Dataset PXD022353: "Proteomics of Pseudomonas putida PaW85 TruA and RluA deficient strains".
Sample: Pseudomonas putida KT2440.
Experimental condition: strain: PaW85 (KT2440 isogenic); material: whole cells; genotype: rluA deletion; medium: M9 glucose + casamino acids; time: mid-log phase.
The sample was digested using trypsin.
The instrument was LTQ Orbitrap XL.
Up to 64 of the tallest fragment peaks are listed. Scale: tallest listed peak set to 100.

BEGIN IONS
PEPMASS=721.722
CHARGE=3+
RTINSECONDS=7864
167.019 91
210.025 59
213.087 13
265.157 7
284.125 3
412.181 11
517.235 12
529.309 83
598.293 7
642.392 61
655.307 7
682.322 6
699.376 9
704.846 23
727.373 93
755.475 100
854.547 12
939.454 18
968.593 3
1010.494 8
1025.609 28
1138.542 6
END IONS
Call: SGRSEPLPDAQGNVILPSAVR
Est. probability: 99%
Mods: none; Chemical formula: C92H155N29O31; Backbone bonds with an ion: 10 of 20; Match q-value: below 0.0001; Protein match: Chaperone protein HscA homolog (hscA, Q88PK4); Location: 38-58; Measured neutral mass: 2162.144 Da; Order taken from the database: S1-E5, P6-L7, P8-D9, P17-R21
Fragment matches: int PD 213.087 | y5^2 265.157 | int PDA 284.125 | int PDAQ 412.181 | b5 517.235 | y5 529.309 | b12^2 598.293 | y6 642.392 | b13^2 655.307 | a7 699.376 | b14^2 704.846 | b7 727.373 | y7 755.475 | y8 854.547 | b9 939.454 | y9 968.593 | b10 1010.494 | y10 1025.609 | b11 1138.542